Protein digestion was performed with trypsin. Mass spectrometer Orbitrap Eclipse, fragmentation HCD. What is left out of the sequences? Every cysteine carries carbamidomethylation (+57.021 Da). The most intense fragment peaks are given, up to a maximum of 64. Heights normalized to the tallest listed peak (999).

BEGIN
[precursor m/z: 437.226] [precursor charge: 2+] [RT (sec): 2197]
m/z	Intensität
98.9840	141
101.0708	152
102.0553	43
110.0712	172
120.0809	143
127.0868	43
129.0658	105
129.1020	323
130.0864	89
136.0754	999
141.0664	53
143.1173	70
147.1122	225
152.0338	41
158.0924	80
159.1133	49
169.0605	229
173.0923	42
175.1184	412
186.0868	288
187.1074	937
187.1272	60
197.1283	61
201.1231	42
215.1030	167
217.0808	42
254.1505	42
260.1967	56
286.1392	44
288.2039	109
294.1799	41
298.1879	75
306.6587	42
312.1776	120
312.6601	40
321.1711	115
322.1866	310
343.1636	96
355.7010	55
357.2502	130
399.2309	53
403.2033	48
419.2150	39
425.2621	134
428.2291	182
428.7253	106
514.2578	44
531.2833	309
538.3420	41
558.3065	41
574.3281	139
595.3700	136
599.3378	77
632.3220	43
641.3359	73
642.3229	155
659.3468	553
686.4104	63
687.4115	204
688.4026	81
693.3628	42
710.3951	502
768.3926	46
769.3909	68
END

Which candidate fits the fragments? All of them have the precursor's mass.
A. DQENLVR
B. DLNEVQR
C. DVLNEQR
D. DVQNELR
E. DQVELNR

Result: D, DVQNELR. The counts of b and y ions that match are 1 for A, 3 for B, 3 for C, 6 for D and 3 for E.

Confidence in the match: 0.90
Assigned peaks: {"101.0708": "immonium Q", "102.0553": "immonium E", "158.0924": "y1-NH3", "175.1184": "y1", "187.1074": "a2", "215.1030": "b2", "288.2039": "y2", "321.1711": "y5-H2O 2+", "343.1636": "b3", "399.2309": "y3-H2O", "514.2578": "y4-NH3", "531.2833": "y4", "641.3359": "y5-H2O", "642.3229": "y5-NH3", "659.3468": "y5"}